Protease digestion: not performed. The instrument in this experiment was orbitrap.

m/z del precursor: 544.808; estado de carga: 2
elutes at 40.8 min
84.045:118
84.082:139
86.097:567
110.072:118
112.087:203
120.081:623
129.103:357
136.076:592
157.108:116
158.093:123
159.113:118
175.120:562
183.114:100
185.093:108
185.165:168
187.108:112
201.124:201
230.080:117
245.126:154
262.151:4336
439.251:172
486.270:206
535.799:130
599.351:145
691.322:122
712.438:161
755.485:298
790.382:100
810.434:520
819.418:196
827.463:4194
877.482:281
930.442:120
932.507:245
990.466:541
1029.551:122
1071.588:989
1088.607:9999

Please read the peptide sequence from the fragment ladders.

Precursor m/z 544.808 at 2+ works out to 1087.601 Da neutral mass.

y ions read from the C-terminal end; the starting point is water plus a proton (19.018):
y1 175.120: +156.102 = R
y2 262.151: +87.031 = S
y 819.418: +557.267 = residues left unassigned
y 932.507: +113.089 = L/I
From the last y ion up to MH+: 156.10 = R

b ions in order from the N-terminus, measured from a proton (1.007):
b 486.270: +485.263 = residues left unassigned
b 599.351: +113.081 = L/I
b 712.438: +113.087 = L/I
b 827.463: +115.025 = D
MH+ - H2O - last b ion: 243.14 = a gap that may be D + K, or R + S (this step gives no order)

Joining the ladders at b 486.270 and y 819.418: 216.07 = a gap that may be D + T, or E + S (this step gives no order)

Together the steps give RL[216.07]LLDSR, with each open stretch written as its mass. L is written for L/I.

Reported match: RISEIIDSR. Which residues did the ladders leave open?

Gap 216.07 -> SE (216.075)
The peptide's calculated mass is 1087.599 Da.

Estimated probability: 99%
Assignments: 84.045 = E-H2O immonium, 86.097 = L/I immonium, 112.087 = R-NH3 immonium, 157.108 = y1-H2O, 158.093 = y1-NH3, 175.120 = y1, 183.114 = internal IS-H2O, 201.124 = internal IS, 245.126 = y2-NH3, 262.151 = y2, 486.270 = b4, 535.799 = parent-H2O++, 599.351 = b5, 712.438 = b6, 810.434 = b7-NH3, 819.418 = y7, 827.463 = b7, 932.507 = y8, 1088.607 = parent